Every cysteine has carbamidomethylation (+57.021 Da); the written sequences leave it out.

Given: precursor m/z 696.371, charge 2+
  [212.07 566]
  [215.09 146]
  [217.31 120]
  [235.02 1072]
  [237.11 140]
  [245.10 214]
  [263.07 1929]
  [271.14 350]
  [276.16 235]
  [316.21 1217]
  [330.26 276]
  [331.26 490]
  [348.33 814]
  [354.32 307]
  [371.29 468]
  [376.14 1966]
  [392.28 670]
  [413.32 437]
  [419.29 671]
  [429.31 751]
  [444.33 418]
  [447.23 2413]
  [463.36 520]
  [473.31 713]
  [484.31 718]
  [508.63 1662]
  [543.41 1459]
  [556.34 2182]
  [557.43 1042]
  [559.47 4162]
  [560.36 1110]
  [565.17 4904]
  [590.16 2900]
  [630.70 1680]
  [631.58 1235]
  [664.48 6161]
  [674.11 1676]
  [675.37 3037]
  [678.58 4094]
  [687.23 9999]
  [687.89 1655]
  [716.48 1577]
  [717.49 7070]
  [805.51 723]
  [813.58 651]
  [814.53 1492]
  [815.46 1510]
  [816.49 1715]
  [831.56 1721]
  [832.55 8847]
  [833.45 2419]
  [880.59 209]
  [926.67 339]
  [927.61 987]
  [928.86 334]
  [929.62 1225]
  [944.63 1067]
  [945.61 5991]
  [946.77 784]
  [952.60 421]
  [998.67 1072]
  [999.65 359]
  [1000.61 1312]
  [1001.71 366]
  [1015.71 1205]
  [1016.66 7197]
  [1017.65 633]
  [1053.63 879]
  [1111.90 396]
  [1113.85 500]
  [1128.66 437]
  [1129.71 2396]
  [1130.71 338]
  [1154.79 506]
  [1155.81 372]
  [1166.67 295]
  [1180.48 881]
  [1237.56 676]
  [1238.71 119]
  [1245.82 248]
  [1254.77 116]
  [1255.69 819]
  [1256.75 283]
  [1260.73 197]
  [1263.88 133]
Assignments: 212.07 = y2 +GK(+8), 348.33 = y3 +K(+8), 559.47 = y5 +PN, 717.49 = y7 +GT, 832.55 = y8 +D, 945.61 = y9 +L, 473.31 = y9²⁺, 1016.66 = y10 +A, 1129.71 = y11 +I, 565.17 = y11²⁺, 1260.73 = y12 +M, 263.07 = b2 +MM, 376.14 = b3 +I, 447.23 = b4 +A, 560.36 = b5 +L, 675.37 = b6 +D, 833.45 = b8 +GT, 1237.56 = b12, 330.26 = y3-H2O, 444.33 = y4-H2O, 814.53 = y8-H2O, 927.61 = y9-H2O, 998.67 = y10-H2O, 556.34 = y11-H2O²⁺, 245.10 = b2-H2O, 429.31 = b4-H2O, 235.02 = a2, 419.29 = a4, 805.51 = a8, 815.46 = b8-H2O or y8-NH3, 687.23 = p-H2O²⁺, 946.77 = y9 M+1, 1017.65 = y10 M+1, 1130.71 = y11 M+1, 1238.71 = b12 M+1
Potential peptides:
* MMIALDGTPNK(+8)GK(+8) | 0.99
Modifications: a heavy SILAC label on K11 and a heavy SILAC label on K13
Intensity explained: 63%
Cleavages seen: 10 of 12
Organism: Staphylococcus aureus
Measured neutral mass: 1390.727 Da

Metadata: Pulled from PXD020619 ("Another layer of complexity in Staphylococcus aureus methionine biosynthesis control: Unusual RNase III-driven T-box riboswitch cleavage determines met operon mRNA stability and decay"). The biological material was derived from Staphylococcus aureus subsp. aureus str. Newman. The sample: strain: Newman; material: cells; medium: chemically defined medium without methionine; treatment: methionine addition after methionine deprivation; dose: 10 mM methionine. Cleaved with trypsin. Fragments were measured at unit resolution, so match them within 0.5 m/z.